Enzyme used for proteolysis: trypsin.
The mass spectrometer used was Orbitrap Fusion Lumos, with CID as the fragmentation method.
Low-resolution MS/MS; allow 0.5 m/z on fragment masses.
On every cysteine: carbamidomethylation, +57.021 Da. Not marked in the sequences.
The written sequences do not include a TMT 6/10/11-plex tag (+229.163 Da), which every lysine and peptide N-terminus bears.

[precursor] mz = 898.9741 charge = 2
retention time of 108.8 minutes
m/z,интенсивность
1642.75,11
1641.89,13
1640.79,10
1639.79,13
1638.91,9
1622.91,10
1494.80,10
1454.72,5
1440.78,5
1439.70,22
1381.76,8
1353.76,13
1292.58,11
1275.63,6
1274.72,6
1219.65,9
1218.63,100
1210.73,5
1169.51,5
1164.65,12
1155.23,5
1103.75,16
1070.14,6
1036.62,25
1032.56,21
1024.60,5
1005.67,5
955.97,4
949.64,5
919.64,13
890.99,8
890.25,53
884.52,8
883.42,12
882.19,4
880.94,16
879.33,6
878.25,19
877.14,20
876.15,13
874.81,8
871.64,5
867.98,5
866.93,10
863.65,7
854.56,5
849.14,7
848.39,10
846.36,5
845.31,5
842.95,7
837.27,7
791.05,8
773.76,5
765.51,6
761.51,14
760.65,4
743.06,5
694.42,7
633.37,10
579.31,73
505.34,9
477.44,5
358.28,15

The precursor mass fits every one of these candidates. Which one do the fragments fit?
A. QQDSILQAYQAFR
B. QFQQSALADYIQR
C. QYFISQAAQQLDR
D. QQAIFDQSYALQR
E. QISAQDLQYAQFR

Choice B (QFQQSALADYIQR). How many b and y ions does each candidate match? 4 for A, 21 for B, 4 for C, 5 for D and 3 for E.

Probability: 99%
Fragment annotation: 1218.63 = b9, 579.31 = y4, 890.25 = precursor-H2O²⁺, 1036.62 = y9, 1439.70 = y12, 1032.56 = b7, 1103.75 = b8, 358.28 = b1, 761.51 = b4, 1353.76 = a10, 919.64 = b6, 1164.65 = y10, 1292.58 = y11, 1494.80 = b11, 1622.91 = b12, 633.37 = b3, 848.39 = b5, 1219.65 = b9+i, 505.34 = b2, 1381.76 = b10, 694.42 = y5, 765.51 = y6, 1275.63 = y11-NH3, 1274.72 = y11-H2O, 477.44 = a2, 949.64 = y8, 1440.78 = y12+i